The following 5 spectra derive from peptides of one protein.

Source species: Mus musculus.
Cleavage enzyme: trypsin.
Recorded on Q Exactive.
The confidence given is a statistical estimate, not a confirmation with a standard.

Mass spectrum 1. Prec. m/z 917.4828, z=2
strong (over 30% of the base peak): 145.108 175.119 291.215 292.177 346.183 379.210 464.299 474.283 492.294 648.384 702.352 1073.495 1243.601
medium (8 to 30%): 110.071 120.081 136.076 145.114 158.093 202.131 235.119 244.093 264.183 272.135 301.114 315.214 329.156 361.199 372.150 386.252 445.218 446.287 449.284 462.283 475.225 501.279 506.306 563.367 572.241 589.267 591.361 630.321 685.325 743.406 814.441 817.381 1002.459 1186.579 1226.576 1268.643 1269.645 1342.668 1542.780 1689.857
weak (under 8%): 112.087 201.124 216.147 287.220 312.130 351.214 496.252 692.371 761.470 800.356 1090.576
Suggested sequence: [iTRAQ4plex]-FSLVGIAGQDLNEGNR (firm, 99%)
Identified fragments:
ion	m/z
b3+	492.294
y6+	702.352
a3+	464.299
b2+	379.210
y12+	1243.601
whole tag	145.108
y1+	175.119
b5+	648.384
y10+	1073.495
y3+	346.183
b1+	292.177
b3-H2O+	474.283
y9+	1002.459
y13+	1342.668
b2-H2O+	361.199
b4+	591.361
y11+	1186.579
y1-NH3+	158.093
y5-NH3+	572.241
int GQD	301.114
y7+	817.381
y15+	1542.780
int AGQD	372.150
a1+	264.183
y5+	589.267
a4+	563.367
int QD	244.093
y2-NH3+	272.135
y4+	475.225
imm. F	120.081
y12-NH3+	1226.576
y6-NH3+	685.325
y3-NH3+	329.156
imm. R-NH3	112.087
b6+	761.470
y7-NH3+	800.356
int SL	201.124
a2+	351.214

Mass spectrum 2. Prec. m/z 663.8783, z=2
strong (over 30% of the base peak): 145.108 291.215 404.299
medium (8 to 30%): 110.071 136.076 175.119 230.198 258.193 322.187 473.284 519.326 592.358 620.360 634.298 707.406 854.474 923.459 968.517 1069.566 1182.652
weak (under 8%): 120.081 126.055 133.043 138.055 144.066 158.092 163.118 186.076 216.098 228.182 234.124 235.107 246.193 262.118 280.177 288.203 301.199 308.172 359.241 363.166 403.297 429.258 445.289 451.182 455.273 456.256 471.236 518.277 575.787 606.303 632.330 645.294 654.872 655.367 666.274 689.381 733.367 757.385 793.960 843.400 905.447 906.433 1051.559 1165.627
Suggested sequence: [iTRAQ4plex]-ITNFSTDIK[iTRAQ4plex] (firm, 99%)
Identified fragments:
ion	m/z
y2+	404.299
y1+	291.215
whole tag	145.108
y5+	707.406
y8+	1069.566
b3+	473.284
b1+	258.193
a1+	230.198
y6+	854.474
y3+	519.326
b7+	923.459
y7+	968.517
int TN	216.098
imm. F	120.081
b2+	359.241
a3+	445.289
b3-NH3+	456.256
prec-NH3++	655.367
b3-H2O+	455.273
b5-H2O+	689.381
b7-H2O+	905.447
b7-NH3+	906.433
int NF	262.118
y8-H2O+	1051.559
int TNF	363.166
int FSTD	451.182
int NF-CO	234.124
prec-H2O++	654.872
int FS	235.107

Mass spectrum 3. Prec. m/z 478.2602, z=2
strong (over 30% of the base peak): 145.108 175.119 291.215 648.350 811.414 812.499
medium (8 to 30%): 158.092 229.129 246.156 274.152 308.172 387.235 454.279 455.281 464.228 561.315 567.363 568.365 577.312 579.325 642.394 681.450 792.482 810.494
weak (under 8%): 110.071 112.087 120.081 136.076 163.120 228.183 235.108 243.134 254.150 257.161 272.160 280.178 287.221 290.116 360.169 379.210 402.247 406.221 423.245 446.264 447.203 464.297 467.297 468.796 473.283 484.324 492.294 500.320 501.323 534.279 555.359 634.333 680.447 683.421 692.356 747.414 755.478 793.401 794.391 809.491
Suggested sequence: [iTRAQ4plex]-YAISMAR (firm, 99%)
Identified fragments:
ion	m/z
y1+	175.119
y6+	648.350
whole tag	145.108
y2+	246.156
y2-NH3+	229.129
y4+	464.228
y5+	577.312
b4-H2O+	561.315
y1-NH3+	158.092
b4+	579.325
b1+	308.172
b2+	379.210
b3+	492.294
a1+	280.178
y3-NH3+	360.169
y4-NH3+	447.203
imm. Y	136.076
a3+	464.297
int AIS	272.160
int SMA	290.116
imm. R-NH3	112.087
b5-H2O+	692.356
int AIS-H2O	254.150

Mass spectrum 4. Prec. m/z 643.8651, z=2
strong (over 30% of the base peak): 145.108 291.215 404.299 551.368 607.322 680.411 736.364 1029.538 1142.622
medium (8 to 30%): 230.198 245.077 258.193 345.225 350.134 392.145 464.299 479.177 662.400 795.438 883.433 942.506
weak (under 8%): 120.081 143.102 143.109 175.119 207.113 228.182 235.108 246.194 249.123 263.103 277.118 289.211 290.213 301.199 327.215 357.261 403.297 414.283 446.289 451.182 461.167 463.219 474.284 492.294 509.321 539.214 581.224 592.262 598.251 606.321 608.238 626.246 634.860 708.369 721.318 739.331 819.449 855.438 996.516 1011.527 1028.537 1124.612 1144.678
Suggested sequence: [iTRAQ4plex]-ISFDEFIK[iTRAQ4plex] (firm, 99%)
Identified fragments:
ion	m/z
y1+	291.215
whole tag	145.108
y2+	404.299
y7+	1029.538
b4+	607.322
y4+	680.411
y3+	551.368
b5+	736.364
b1+	258.193
y5+	795.438
a1+	230.198
y4-H2O+	662.400
b6+	883.433
int FDE	392.145
y6+	942.506
int SFDE	479.177
int DE	245.077
a3+	464.299
int SFD	350.134
b2+	345.225
imm. F	120.081
b3+	492.294
a6+	855.438
a5+	708.369
prec-H2O++	634.860
y7-H2O+	1011.527
int SF	235.108
b3-H2O+	474.284
int FD	263.103
int SF-CO	207.113
int EF	277.118
b7+	996.516
b2-H2O+	327.215
int EF-CO	249.123
int FDEF	539.214

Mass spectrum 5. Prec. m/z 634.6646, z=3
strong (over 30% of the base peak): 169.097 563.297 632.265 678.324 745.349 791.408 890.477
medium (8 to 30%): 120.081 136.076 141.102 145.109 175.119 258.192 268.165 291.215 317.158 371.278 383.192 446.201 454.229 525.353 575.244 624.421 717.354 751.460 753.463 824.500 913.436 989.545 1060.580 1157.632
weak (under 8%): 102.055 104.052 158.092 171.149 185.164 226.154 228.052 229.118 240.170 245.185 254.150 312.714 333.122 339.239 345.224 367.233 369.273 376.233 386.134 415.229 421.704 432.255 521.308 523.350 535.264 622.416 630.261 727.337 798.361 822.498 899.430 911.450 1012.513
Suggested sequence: [iTRAQ4plex]-GDEEGIPAVVIDMSGLR (firm, 99%)
Identified fragments:
ion	m/z
b5+	632.265
b6+	745.349
y7+	791.408
y6+	678.324
y5+	563.297
y8+	890.477
int PA	169.097
int GIP	268.165
a6+	717.354
b8+	913.436
b3+	446.201
b4+	575.244
y1+	175.119
y9+	989.545
b2+	317.158
int PA-CO	141.102
y10+	1060.580
y11+	1157.632
whole tag	145.109
y4+	432.255
b9+	1012.513
int PAVV	367.233
imm. E	102.055
imm. M	104.052
b6-H2O+	727.337
y3+	345.224
y4-NH3+	415.229
int ID	229.118
y1-NH3+	158.092

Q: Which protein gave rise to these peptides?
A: Plastin-2 (Lcp1, Q61233).

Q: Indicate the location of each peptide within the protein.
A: ISFDEFIK (69-76), ITNFSTDIK (286-294), GDEEGIPAVVIDMSGLR (310-326), FSLVGIAGQDLNEGNR (473-488), YAISMAR (585-591).

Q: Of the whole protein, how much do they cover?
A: The coverage comes to 57 of 627 residues, or 9%.